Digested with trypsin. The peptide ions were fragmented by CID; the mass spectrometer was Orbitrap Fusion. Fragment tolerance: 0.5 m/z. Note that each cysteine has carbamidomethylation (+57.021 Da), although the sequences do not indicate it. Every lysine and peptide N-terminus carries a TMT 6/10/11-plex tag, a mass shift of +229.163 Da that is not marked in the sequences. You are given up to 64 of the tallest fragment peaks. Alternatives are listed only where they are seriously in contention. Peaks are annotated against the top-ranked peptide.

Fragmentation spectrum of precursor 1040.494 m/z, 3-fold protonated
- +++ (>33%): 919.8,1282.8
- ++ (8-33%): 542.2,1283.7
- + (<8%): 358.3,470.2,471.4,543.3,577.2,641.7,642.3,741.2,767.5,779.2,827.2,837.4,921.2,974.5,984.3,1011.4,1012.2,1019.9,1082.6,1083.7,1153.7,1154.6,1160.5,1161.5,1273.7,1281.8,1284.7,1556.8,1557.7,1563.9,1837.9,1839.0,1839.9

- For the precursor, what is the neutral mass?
  3118.460 Da, i.e. (m/z − 1.00728) × 3.

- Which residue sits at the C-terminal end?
  Arginine, written R.

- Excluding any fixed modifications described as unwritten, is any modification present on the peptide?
  No, nothing to report.

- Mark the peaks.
  919.8: y15^2; 1282.8: b10 or b21-H2O^2; 542.2: b8^2; 984.3: y16^2; 577.2: b9^2; 1839.0: y15 M+1; 1837.9: y15; 1153.7: b9; 779.2: y12^2; 1019.9: y17^2; 827.2: y6; 1154.6: b9 M+1; 974.5: y7; 1556.8: y12; 1563.9: b13; 1160.5: y9; 471.4: b2; 358.3: b1; 1557.7: y12 M+1; 767.5: b5

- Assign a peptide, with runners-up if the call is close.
  QLAPQEDAAEPPSPWLDAFCEDFTR (very high)

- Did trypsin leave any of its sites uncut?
  Count: 0.

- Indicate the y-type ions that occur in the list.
  y6, y7, y9, y12, y15, y16 and y17.

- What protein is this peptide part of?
  RNA cytidine acetyltransferase (PAPYR_795, A0ABQ8UV75), residues 117 to 141.